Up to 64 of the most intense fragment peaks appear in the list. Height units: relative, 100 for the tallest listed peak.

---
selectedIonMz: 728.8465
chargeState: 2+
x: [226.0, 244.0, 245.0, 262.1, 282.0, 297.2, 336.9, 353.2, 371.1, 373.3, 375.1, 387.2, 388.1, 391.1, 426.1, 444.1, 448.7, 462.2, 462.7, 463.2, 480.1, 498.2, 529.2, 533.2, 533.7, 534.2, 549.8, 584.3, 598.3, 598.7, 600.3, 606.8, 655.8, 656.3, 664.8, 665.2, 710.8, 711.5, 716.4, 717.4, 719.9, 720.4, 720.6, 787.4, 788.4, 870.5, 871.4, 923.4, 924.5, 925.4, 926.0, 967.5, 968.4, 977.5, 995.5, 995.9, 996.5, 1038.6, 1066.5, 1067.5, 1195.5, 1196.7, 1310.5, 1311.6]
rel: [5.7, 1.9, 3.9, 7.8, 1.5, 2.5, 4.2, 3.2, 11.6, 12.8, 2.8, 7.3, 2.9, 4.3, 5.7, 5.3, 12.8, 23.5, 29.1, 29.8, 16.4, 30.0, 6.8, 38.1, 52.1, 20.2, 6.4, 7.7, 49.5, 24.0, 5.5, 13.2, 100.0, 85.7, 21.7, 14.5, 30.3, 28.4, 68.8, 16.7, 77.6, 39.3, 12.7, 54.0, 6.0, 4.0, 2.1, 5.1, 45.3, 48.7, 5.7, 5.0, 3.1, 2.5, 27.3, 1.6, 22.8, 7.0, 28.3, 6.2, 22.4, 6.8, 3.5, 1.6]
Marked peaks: 262.1 is y_2 | 391.1 is y_3 | 462.2 is y_4 | 533.2 is y_5 | 371.1 is y_7²⁺ | 870.5 is y_8 | 387.2 is b_3 | 716.4 is b_6 | 787.4 is b_7 | 924.5 is b_8 | 995.5 is b_9 | 1066.5 is b_10 | 533.7 is b_10²⁺ | 1195.5 is b_11 | 598.3 is b_11²⁺ | 1310.5 is b_12 | 655.8 is b_12²⁺ | 373.3 is y_3-H2O | 444.1 is y_4-H2O | 923.4 is y_9-H2O | 977.5 is b_9-H2O | 967.5 is a_9 | 1038.6 is a_10 | 498.2 is b_4-H2O or b_9²⁺ | 719.9 is precursor-H2O²⁺ | 717.4 is b_6 13C | 788.4 is b_7 13C | 871.4 is y_8 13C | 1067.5 is b_10 13C | 1196.7 is b_11 13C | 1311.6 is b_12 13C
Assignment: MVREAEAHAAEDK
Assignment confidence: confident
Alternative assignments: none close
Modified residues: none
Calculated mass: 1455.6776 Da
Intensity explained: 58%
Cleavages seen: 9 of 12
Taxon: Acidithiobacillus caldus
Precursor neutral mass: 1455.678 Da

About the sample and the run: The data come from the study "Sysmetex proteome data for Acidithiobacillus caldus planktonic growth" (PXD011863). organism=Acidithiobacillus caldus. Part of a biomining project studying planktonic and mineral-attached (biofilm) cells of acidophilic bacteria during chalcopyrite bioleaching, alone or in combinations and inoculation orders. This dataset holds proteomes of planktonic Acidithiobacillus caldus cells. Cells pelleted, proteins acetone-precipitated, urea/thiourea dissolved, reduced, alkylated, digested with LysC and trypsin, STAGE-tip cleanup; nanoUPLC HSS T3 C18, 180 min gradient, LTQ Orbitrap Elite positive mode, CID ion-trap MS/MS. Sample conditions: material: planktonic cells. The proteins were cleaved with trypsin. Acquisition was done on LTQ Orbitrap Elite. Fragment masses are of low resolution, good to about 0.5 m/z.